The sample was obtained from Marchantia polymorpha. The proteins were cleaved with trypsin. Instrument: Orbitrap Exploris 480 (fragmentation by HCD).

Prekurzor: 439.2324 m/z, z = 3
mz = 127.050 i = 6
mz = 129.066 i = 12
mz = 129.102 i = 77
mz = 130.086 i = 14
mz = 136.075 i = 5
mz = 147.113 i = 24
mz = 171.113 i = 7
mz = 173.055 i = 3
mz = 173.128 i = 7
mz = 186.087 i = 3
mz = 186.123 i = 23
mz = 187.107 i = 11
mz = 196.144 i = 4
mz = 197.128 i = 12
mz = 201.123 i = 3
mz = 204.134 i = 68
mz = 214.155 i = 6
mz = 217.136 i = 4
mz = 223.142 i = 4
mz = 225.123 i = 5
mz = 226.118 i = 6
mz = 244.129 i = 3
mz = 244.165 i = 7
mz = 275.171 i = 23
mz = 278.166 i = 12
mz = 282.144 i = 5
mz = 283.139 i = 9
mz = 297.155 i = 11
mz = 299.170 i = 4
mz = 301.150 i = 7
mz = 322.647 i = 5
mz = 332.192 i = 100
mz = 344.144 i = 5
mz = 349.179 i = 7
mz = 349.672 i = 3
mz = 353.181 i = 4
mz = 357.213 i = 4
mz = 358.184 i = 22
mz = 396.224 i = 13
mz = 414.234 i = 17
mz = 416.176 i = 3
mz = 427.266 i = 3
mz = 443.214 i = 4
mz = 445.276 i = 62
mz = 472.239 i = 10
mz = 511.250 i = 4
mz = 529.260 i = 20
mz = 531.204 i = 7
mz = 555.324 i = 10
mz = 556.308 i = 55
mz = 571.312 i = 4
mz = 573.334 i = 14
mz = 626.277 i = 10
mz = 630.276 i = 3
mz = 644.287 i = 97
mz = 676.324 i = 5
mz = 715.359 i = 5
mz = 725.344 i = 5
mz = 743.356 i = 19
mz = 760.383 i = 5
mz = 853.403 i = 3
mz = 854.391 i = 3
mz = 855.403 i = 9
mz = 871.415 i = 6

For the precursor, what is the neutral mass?
Evaluating 3 × (m/z − 1.00728) gives 1314.675 Da.

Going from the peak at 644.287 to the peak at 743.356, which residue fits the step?
The difference is 99.069, which corresponds to valine (V), residue mass 99.068.

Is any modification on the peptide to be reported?
No modification to report.

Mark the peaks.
[(129.066, "internal-GA"), (129.102, "y1-18"), (130.086, "y1-17"), (147.113, "y1"), (171.113, "internal-IG"), (173.055, "b2"), (186.087, "internal-GAG"), (186.123, "y2-18"), (187.107, "y2-17"), (204.134, "y2"), (223.142, "y5(2+)"), (244.129, "internal-DK"), (275.171, "y3"), (283.139, "b3-18"), (299.170, "internal-QIG"), (301.150, "b3"), (322.647, "b6(2+)"), (332.192, "y4"), (344.144, "internal-LDD"), (357.213, "internal-DKL"), (396.224, "b4-18"), (414.234, "b4"), (443.214, "y9-17(2+)"), (445.276, "y5"), (472.239, "internal-DKLD"), (511.250, "b5-18"), (529.260, "b5"), (556.308, "y6-17"), (573.334, "y6"), (626.277, "b6-18"), (644.287, "b6"), (715.359, "a7"), (725.344, "b7-18"), (743.356, "b7"), (853.403, "b8-18"), (854.391, "b8-17"), (871.415, "b8")]

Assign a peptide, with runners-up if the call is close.
GDKLDDVQIGAGK (firm)